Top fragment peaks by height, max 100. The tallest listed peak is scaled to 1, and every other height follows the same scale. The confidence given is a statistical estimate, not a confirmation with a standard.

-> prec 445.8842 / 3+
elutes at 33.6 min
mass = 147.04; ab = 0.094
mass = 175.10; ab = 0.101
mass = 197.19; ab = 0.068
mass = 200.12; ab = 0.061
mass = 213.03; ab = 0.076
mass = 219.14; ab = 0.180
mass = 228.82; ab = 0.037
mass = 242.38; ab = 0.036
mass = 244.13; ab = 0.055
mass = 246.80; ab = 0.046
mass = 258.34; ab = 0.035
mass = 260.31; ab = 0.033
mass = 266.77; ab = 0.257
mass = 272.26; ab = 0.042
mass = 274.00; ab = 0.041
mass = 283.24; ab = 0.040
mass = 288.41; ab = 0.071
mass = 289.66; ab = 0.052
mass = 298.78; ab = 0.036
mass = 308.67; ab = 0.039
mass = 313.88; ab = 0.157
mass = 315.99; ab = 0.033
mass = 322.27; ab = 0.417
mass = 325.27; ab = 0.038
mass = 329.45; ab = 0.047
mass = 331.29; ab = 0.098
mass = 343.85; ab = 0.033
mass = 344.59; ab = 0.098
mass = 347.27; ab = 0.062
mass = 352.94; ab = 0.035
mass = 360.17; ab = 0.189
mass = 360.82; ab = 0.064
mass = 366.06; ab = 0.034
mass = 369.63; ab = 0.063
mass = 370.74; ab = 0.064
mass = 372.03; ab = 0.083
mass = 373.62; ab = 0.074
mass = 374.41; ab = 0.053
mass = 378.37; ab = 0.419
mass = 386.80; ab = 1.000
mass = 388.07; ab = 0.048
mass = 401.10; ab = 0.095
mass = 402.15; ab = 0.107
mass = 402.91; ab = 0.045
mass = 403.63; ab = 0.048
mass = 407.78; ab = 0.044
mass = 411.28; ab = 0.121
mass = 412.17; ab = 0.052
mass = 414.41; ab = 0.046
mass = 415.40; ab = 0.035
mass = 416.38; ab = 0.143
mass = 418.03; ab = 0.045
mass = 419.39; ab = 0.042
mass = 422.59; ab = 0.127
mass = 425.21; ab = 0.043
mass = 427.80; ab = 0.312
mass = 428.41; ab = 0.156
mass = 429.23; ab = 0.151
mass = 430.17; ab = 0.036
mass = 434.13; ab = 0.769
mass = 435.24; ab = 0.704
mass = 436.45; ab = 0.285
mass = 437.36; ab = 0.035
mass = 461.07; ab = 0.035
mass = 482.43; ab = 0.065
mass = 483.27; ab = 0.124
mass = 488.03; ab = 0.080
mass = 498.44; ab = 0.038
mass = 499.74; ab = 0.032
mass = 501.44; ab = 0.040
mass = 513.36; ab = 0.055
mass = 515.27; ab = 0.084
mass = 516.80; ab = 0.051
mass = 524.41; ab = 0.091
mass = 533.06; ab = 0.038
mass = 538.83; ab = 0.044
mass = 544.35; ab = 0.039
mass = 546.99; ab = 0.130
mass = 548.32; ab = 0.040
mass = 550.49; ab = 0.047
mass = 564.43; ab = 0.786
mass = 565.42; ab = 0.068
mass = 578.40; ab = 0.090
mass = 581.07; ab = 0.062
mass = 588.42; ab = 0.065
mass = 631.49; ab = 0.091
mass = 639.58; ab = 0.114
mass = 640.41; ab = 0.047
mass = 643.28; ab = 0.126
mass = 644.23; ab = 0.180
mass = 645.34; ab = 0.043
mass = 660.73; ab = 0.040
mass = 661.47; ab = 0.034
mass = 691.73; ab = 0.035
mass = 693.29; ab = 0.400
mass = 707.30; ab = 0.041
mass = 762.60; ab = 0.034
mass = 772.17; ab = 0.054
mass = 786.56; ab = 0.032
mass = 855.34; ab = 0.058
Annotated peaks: [(175.10, "y1"), (435.24, "y3"), (564.43, "y4"), (693.29, "y5"), (411.28, "y6++"), (401.10, "b3"), (515.27, "b4"), (643.28, "b5"), (322.27, "b5++"), (386.80, "b6++"), (244.13, "a2"), (565.42, "y4 iso1")]
Candidates: {"DRENQEEFLR": "almost certain, 99%"}
PTMs: none | Calculated monoisotopic mass: 1334.6215 Da | Explained intensity: 35% | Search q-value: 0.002 | Precursor neutral mass: 1334.631 Da

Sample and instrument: The analysed material came from Homo sapiens. Conditions of this sample: strain: ABC-1; material: cells; health: lung adenocarcinoma. Protease used: trypsin. Instrument: LTQ Orbitrap (fragmentation by CID). Fragment tolerance: 0.5 m/z.